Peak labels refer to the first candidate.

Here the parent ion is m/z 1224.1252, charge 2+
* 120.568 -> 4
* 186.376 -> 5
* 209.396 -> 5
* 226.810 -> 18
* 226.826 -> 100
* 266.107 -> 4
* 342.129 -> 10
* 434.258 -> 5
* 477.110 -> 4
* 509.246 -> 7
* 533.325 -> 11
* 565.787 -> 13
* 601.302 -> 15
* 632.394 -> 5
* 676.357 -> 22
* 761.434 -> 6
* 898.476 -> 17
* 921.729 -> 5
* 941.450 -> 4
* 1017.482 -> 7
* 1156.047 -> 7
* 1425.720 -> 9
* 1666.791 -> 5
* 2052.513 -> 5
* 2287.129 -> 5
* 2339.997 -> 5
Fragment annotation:
mz,ion
434.258,b1
533.325,b2
632.394,b3
761.434,b4
898.476,y7
Top candidate: [+304.2071]-EVVEFDTNPVDLNYYLGR
Assignment confidence: 90%
Modified residues: a TMTpro tag on the N-terminus
Matched intensity: 14%
Bonds covered: 5 of 17
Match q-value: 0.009
Order taken from the database: F5-D11, L12-R18

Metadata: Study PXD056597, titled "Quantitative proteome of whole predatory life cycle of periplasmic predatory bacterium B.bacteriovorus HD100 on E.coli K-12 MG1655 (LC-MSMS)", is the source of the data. Sample origin: Bdellovibrio bacteriovorus HD100. Experimental condition: strain: HD100 and K-12 MG1655; material: cell pellet; genotype: wild type; medium: Ca/HEPES buffer. Digestion: trypsin. What were the spectra measured on? Orbitrap Fusion Lumos.